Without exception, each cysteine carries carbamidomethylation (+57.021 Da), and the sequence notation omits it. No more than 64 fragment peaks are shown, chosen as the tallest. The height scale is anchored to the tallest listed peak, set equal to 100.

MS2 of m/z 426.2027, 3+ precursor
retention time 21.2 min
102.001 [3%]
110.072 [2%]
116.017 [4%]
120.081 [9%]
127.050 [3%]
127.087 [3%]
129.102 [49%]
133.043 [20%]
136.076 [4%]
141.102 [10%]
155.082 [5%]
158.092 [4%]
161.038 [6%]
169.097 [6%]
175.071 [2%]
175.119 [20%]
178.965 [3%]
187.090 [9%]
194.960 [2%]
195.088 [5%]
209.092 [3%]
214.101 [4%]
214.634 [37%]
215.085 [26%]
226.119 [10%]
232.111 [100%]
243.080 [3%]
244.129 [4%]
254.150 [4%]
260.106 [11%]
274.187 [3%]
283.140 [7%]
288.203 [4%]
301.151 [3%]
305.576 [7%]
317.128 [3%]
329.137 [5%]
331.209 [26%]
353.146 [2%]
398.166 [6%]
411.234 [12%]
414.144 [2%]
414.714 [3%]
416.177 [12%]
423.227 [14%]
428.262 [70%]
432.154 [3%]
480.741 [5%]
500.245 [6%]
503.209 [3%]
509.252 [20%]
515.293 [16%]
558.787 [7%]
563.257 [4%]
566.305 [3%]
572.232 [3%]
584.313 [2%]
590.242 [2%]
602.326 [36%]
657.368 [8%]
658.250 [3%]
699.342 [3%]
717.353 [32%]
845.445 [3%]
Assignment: CVGDKDSSPGVR (confident)
Calculated mass: 1275.5877 Da | Cleavages seen: 11 of 11 | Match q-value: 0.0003 | Organism: Mus musculus | Measured neutral mass: 1275.586 Da
Annotation:
127.087,internal PG-CO
133.043,a1+
155.082,internal PG
158.092,y1-NH3+
175.071,internal SS
175.119,y1+
214.634,y4++
232.111,a2+
244.129,internal DK
254.150,internal PGV
260.106,b2+
274.187,y2+
301.151,internal GDK
317.128,b3+
329.137,b6-H2O++
331.209,y3+
411.234,y4-NH3+
414.144,b4-H2O+
414.714,y8-NH3++
416.177,internal GDKD
423.227,y8++
428.262,y4+
432.154,b4+
480.741,y9++
500.245,y10-H2O++
509.252,y10++
515.293,y5+
558.787,y11++
584.313,y6-H2O+
602.326,y6+
658.250,b6-NH3+
699.342,y7-H2O+
717.353,y7+
845.445,y8+

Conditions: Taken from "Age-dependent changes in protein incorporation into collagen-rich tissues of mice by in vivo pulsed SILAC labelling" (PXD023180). The sample material stems from Mus musculus. Conditions of this sample: treatment: pulsed SILAC heavy lysine diet. Protease used: trypsin. MS/MS fragmentation: HCD.